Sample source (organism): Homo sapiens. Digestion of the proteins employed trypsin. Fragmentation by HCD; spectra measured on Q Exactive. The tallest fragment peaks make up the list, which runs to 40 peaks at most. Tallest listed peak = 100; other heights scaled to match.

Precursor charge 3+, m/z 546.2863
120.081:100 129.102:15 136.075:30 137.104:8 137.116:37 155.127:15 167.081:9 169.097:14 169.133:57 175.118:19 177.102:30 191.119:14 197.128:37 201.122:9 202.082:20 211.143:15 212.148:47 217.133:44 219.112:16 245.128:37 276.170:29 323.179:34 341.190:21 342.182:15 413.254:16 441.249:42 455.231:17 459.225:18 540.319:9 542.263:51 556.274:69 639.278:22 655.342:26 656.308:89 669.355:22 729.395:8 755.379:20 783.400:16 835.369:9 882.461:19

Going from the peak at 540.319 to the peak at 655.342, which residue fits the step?
The difference is 115.023, which corresponds to aspartate (D), residue mass 115.027.

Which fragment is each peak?
155.127	y1
212.148	y2
341.190	y3
455.231	y4
542.263	y5
656.308	y6
755.379	y7
197.128	b2
441.249	b4
540.319	b5
655.342	b6
882.461	b8
137.116	y1-H2O
323.179	y3-H2O
219.112	y4-H2O(2+)
639.278	y6-NH3
276.170	b3-H2O
169.133	a2
413.254	a4
202.082	int NS
217.133	int PF-CO
245.128	int PF
342.182	int PPF
459.225	int PFVD
556.274	int PPFVD
669.355	int PPFVDL
120.081	Imm-F

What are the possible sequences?
VPPFVDLNVNSNEGK(+8.01) (confidence 99%)

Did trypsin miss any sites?
It has none.

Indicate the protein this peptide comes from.
ATP-dependent RNA helicase DDX18 (DDX18, Q9NVP1), residues 617 to 631.

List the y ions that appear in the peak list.
y1, y2, y3, y4, y5, y6 and y7.